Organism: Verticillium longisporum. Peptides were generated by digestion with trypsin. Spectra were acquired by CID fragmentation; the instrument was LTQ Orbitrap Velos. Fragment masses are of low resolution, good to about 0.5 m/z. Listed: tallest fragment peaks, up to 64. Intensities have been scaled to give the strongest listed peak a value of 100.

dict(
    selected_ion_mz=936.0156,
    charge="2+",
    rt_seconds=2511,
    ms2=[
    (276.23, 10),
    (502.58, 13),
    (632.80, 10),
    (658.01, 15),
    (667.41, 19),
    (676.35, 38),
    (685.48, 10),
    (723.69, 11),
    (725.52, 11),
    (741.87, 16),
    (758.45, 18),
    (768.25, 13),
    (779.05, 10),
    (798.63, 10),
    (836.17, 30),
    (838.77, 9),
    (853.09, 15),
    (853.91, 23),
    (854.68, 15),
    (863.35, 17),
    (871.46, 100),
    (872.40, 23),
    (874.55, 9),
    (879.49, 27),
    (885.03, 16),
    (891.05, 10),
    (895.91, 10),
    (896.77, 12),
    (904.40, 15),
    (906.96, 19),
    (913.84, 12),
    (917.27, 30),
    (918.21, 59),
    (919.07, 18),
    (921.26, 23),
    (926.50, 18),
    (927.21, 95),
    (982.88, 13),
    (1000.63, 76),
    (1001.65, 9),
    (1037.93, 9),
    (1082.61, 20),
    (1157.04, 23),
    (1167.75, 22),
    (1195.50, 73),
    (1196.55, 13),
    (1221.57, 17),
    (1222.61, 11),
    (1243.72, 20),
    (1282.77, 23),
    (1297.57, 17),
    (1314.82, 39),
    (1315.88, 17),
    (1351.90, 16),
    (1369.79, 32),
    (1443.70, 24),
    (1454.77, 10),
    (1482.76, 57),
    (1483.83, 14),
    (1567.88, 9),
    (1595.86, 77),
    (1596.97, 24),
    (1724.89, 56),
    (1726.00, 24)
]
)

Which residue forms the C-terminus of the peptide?
Lysine (K).

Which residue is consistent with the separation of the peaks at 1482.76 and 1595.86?
Observed 113.10, residue mass 113.08, matched to leucine or isoleucine (L/I).

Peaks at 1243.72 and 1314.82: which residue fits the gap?
A gap of 71.10 fits alanine (A), residue mass 71.04.

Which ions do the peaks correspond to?
276.23 is y2 +EK, 676.35 is y6, 1000.63 is y9 +PNI, 1243.72 is y11 +SR, 1314.82 is y12 +A, 658.01 is y12++, 1443.70 is y13 +E, 779.05 is y14++ +I, 836.17 is y15++ +N, 879.49 is y16++ +S, 871.46 is b8, 1082.61 is b10 +PN, 1195.50 is b11 +I, 1282.77 is b12 +S, 1369.79 is b13 +S, 685.48 is b13++, 1482.76 is b14 +L, 741.87 is b14++, 1595.86 is b15 +L, 798.63 is b15++, 1724.89 is b16 +E, 1454.77 is a14, 1567.88 is a15, 927.21 is p-H2O++, 872.40 is b8 isotope, 1001.65 is y9 isotope, 1196.55 is b11 isotope, 1315.88 is y12 isotope, 1483.83 is b14 isotope, 1596.97 is b15 isotope, 1726.00 is b16 isotope

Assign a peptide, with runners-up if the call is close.
ISNIEASRPNISSLLEK
Match probability: 99%

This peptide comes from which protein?
Secreted isochorismatase effector Isc1 like protein (HYQ45_005026, A0A8I3ASU3), residues 38 to 54 (shared; other genes: 1).

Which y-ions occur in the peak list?
y2, y6, y9, y11, y12, y13, y14, y15 and y16.